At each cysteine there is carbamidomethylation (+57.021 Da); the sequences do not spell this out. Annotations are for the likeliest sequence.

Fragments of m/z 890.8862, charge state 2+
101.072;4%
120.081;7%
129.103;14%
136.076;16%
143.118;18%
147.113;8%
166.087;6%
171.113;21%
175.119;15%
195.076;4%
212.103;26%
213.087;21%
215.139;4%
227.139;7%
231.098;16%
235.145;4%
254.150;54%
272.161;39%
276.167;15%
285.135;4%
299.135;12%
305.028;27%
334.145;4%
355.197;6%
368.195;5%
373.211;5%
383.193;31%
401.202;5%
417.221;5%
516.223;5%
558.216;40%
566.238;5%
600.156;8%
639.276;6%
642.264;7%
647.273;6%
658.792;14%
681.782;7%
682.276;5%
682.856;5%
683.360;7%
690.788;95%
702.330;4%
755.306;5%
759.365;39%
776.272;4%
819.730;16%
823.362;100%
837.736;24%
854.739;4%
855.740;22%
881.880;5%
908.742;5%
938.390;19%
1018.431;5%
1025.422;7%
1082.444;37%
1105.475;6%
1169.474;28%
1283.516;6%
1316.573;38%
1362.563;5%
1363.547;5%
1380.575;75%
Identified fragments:
175.119 → y1
276.167 → y2
639.276 → y5
823.362 → y7
938.390 → y8
1025.422 → y9
1082.444 → y10
1169.474 → y11
1283.516 → y12
642.264 → y12++
1380.575 → y13
690.788 → y13++
755.306 → y14++
171.113 → b2
272.161 → b3
401.202 → b4
759.365 → y7-CH4SO
1105.475 → y11-CH4SO
1316.573 → y13-CH4SO
1362.563 → y13-H2O
1363.547 → y13-NH3
658.792 → y13-CH4SO++
681.782 → y13-H2O++
682.276 → y13-NH3++
254.150 → b3-H2O
383.193 → b4-H2O
143.118 → a2
373.211 → a4
881.880 → precursor-H2O++
212.103 → int PN
213.087 → int DP
215.139 → int LT
231.098 → int TE
299.135 → int PNS
558.216 → int PNSGSD
Peptide: GLTEPNSGSDPSSM[Oxidation]ETR
Chance of being right: 99%
Modifications: oxidation on M14
Molecular formula: C69H113N21O32S
Mass error: -0.2 ppm
Explained intensity: 77%
Cleavages seen: 12 of 16
Protein: Glutaryl-CoA dehydrogenase, mitochondrial (GCDH, Q92947)
Position in protein: 178-194
Organism: Homo sapiens
Measured neutral mass: 1779.758 Da
Order taken from the database: G1-L2, P11-S12, S13-E15

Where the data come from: The analysed material came from Homo sapiens. Fragmentation method: HCD.